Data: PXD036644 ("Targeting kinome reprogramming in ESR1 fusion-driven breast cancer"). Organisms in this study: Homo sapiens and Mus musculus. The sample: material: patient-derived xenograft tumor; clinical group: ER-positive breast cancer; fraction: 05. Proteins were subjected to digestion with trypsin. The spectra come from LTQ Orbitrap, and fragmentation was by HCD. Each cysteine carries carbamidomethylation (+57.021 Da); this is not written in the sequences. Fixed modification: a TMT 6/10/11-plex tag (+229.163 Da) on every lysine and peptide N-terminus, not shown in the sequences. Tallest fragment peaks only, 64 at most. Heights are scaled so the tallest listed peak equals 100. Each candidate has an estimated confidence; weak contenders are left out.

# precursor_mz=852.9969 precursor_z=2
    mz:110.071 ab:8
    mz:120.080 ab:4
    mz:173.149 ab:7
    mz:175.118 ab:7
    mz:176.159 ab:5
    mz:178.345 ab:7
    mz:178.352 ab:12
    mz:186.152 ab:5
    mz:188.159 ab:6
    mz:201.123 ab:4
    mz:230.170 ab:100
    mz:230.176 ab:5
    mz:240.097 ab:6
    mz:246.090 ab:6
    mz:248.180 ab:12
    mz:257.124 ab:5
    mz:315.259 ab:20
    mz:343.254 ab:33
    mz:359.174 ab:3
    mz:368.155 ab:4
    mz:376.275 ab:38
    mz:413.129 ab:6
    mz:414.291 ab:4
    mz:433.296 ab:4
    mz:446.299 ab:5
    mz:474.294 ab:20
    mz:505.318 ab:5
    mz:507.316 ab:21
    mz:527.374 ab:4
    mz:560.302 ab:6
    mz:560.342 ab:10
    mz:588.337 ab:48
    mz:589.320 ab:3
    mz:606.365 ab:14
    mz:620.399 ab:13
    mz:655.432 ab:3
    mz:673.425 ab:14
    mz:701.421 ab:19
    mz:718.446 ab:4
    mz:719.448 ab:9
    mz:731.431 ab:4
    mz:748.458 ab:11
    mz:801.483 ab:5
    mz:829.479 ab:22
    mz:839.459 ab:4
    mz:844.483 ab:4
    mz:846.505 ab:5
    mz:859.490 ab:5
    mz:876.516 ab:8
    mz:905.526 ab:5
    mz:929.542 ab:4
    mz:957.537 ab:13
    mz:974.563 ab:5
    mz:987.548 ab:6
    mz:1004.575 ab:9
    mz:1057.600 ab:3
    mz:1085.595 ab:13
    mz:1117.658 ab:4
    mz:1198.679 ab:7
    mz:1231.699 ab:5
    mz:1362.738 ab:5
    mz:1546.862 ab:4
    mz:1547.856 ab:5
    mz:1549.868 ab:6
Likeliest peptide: LMNIQQQLMK (very high)
Modified residues: only the fixed ones
Monoisotopic mass: 1703.9832 Da
Cleavages seen: 9 of 9
Peaks accounted for:
    mz:110.071 ab:8 ?
    mz:120.080 ab:4 ?
    mz:173.149 ab:7 ?
    mz:175.118 ab:7 ?
    mz:176.159 ab:5 ?
    mz:178.345 ab:7 ?
    mz:178.352 ab:12 ?
    mz:186.152 ab:5 ?
    mz:188.159 ab:6 ?
    mz:201.123 ab:4 ?
    mz:230.170 ab:100 cleaved tag
    mz:230.176 ab:5 ?
    mz:240.097 ab:6 ?
    mz:246.090 ab:6 internal MN
    mz:248.180 ab:12 ?
    mz:257.124 ab:5 internal QQ
    mz:315.259 ab:20 a1
    mz:343.254 ab:33 b1
    mz:359.174 ab:3 internal MNI
    mz:368.155 ab:4 ?
    mz:376.275 ab:38 y1
    mz:413.129 ab:6 ?
    mz:414.291 ab:4 ?
    mz:433.296 ab:4 ?
    mz:446.299 ab:5 a2
    mz:474.294 ab:20 b2
    mz:505.318 ab:5 ?
    mz:507.316 ab:21 y2
    mz:527.374 ab:4 ?
    mz:560.302 ab:6 ?
    mz:560.342 ab:10 a3
    mz:588.337 ab:48 b3
    mz:589.320 ab:3 ?
    mz:606.365 ab:14 ?
    mz:620.399 ab:13 y3
    mz:655.432 ab:3 ?
    mz:673.425 ab:14 a4
    mz:701.421 ab:19 b4
    mz:718.446 ab:4 ?
    mz:719.448 ab:9 ?
    mz:731.431 ab:4 y4-NH3
    mz:748.458 ab:11 y4
    mz:801.483 ab:5 a5
    mz:829.479 ab:22 b5
    mz:839.459 ab:4 ?
    mz:844.483 ab:4 precursor-NH3^2
    mz:846.505 ab:5 ?
    mz:859.490 ab:5 y5-NH3
    mz:876.516 ab:8 y5
    mz:905.526 ab:5 ?
    mz:929.542 ab:4 a6
    mz:957.537 ab:13 b6
    mz:974.563 ab:5 ?
    mz:987.548 ab:6 y6-NH3
    mz:1004.575 ab:9 y6
    mz:1057.600 ab:3 a7
    mz:1085.595 ab:13 b7
    mz:1117.658 ab:4 y7
    mz:1198.679 ab:7 b8
    mz:1231.699 ab:5 y8
    mz:1362.738 ab:5 y9
    mz:1546.862 ab:4 ?
    mz:1547.856 ab:5 ?
    mz:1549.868 ab:6 ?